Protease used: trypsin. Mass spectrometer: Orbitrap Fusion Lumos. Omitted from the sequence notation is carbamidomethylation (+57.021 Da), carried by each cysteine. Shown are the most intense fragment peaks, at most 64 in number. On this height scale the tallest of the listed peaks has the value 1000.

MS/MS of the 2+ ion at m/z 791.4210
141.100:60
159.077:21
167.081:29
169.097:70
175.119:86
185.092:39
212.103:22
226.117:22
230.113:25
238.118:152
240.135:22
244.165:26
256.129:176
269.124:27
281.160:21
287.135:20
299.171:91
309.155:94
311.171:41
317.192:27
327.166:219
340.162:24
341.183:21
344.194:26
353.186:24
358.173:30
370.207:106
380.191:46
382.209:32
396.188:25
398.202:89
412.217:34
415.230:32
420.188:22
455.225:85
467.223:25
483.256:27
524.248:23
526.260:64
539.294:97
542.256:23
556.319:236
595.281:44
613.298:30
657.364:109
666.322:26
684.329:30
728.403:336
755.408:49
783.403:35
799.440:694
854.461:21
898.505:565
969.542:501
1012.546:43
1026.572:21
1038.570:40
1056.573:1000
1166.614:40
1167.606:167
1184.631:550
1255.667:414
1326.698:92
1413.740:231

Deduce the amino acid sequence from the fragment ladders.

The precursor is at m/z 791.4210, its charge is 2+, and its neutral mass is 1580.827 Da.

y series (read from the C-terminus; start 19.018, water plus a proton):
y1 175.119: +156.101 = R
y3 317.192: +142.073 = a gap consistent with A + A
y ion 556.319: +239.127 = a gap, left open
y ion 657.364: +101.045 = T
y ion 728.403: +71.039 = A
y ion 799.440: +71.037 = A
y ion 898.505: +99.065 = V
y ion 969.542: +71.037 = A
y ion 1056.573: +87.031 = S
y ion 1184.631: +128.058 = Q
y ion 1255.667: +71.036 = A
y ion 1326.698: +71.031 = A
y ion 1413.740: +87.042 = S
From the final y ion to the whole peptide (MH+): 168.09 = a gap that could be A + P

b ladder, read from the N-terminal end, beginning with a proton (1.007):
b2 169.097: +168.090 = a gap that could be A + P
b3 256.129: +87.032 = S
b4 327.166: +71.037 = A
b5 398.202: +71.036 = A
b6 526.260: +128.058 = Q
b7 613.298: +87.038 = S
b8 684.329: +71.031 = A
b9 783.403: +99.074 = V

Sequence with mass gaps: <168.090>SAAQSAVAAT<239.127><142.073>R.

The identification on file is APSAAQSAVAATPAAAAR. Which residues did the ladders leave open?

- AP: calculated 168.090, observed 168.090
- PAA: calculated 239.127, observed 239.127
- AA: calculated 142.074, observed 142.073
The whole peptide comes to 1580.827 Da, against 1580.827 measured.

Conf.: 0.99
Annotated peaks: 175.12 y1; 317.19 y3; 556.32 y6; 657.36 y7; 728.40 y8; 799.44 y9; 898.51 y10; 969.54 y11; 1056.57 y12; 1184.63 y13; 1255.67 y14; 1326.70 y15; 1413.74 y16; 169.10 b2; 256.13 b3; 327.17 b4; 398.20 b5; 526.26 b6; 613.30 b7; 684.33 b8; 783.40 b9; 539.29 y6-NH3; 1038.57 y12-H2O; 1166.61 y13-H2O; 1167.61 y13-NH3; 238.12 b3-H2O; 309.16 b4-H2O; 380.19 b5-H2O; 595.28 b7-H2O; 666.32 b8-H2O; 141.10 a2; 299.17 a4; 370.21 a5; 755.41 a9; 159.08 internal-SA; 167.08 internal-PS-H2O; 185.09 internal-PS; 212.10 internal-SAA-H2O; 230.11 internal-SAA; 240.14 internal-PAA; 269.12 internal-AQS-H2O; 287.14 internal-AQS; 311.17 internal-PAAA; 341.18 internal-AATP; 358.17 internal-SAAQ; 382.21 internal-PAAAA; 455.23 internal-PSAAQ; 542.26 internal-PSAAQS